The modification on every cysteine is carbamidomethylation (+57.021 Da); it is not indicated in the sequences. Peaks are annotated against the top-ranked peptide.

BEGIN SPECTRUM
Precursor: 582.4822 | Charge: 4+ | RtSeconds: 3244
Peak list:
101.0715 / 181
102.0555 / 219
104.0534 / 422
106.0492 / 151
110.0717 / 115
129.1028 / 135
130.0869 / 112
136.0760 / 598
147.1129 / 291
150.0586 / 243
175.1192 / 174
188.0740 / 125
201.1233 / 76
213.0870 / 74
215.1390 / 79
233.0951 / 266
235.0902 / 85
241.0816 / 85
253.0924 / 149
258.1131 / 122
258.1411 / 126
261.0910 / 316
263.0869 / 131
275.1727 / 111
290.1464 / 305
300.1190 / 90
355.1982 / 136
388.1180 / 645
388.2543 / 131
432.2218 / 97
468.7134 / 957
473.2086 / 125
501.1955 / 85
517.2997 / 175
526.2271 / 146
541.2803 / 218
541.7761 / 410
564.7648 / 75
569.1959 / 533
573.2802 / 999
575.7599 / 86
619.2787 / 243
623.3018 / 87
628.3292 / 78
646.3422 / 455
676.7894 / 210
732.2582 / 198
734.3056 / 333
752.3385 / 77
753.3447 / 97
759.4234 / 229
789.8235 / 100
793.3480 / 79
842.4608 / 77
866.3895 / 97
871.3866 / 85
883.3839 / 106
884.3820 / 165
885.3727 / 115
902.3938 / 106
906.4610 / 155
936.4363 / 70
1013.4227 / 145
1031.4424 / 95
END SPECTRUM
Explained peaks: y1 +R (175.1192), y2 +D (290.1464), y7++ (468.7134), y8++ +D (526.2271), y9++ +V (575.7599), y10++ +S (619.2787), y11++ +D (676.7894), y12++ +D (734.3056), b2 +DH (253.0924), b5 +NSD (569.1959), b6 +Y (732.2582), y13-NH3++ (789.8235), immonium Q (101.0715), immonium H (110.0717), immonium Y (136.0760)
Assignment: DHNSDYQDDSVDPYDRDDR
Est. probability: 0.99
Modified residues: none; Formula: C93H131N29O42; Calculated mass: 2325.9006 Da; Bond coverage: 11 of 18; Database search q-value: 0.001; From protein: YLP motif-containing protein 1 (YLPM1, A0A8V0XWJ5); Residues: 1267-1285; Taxon: Gallus gallus; Residues the ladder does not order: D1-H2, N3-D5, P13-D17

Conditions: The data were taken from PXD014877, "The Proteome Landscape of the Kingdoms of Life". Sample conditions: organism: Gallus gallus; fraction: high-pH fraction 7. Cleaved with trypsin. Measured on Q Exactive (HCD).